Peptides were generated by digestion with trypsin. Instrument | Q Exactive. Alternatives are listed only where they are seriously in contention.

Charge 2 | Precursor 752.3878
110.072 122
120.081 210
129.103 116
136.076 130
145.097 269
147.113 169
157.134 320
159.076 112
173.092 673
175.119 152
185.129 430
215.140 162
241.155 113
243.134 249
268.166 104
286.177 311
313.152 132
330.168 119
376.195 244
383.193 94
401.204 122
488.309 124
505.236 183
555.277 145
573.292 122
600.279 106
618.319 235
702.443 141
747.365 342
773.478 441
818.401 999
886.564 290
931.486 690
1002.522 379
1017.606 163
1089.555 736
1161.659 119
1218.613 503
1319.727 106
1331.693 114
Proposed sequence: TALESAIAELEGGSR (prob. 0.99)
Chemical formula: C62H106N18O25
Monoisotopic mass: 1502.7577 Da
Precursor mass error: +2.3 ppm
Matched intensity: 70%
Cleavages seen: 11 of 14
Neutral mass: 1502.761 Da
Fragment ions: a2 = 145.097, int. AL-CO = 157.134, int. SA = 159.076, b2 = 173.092, y1 = 175.119, int. AL = 185.129, int. LE-CO = 215.140, int. LE = 243.134, b3-H2O = 268.166, b3 = 286.177, int. LES = 330.168, y4 = 376.195, int. ALES = 401.204, y5 = 505.236, b6-H2O = 555.277, b6 = 573.292, y6 = 618.319, y7 = 747.365, y8 = 818.401, y9 = 931.486, y10 = 1002.522, y11 = 1089.555, y13 = 1331.693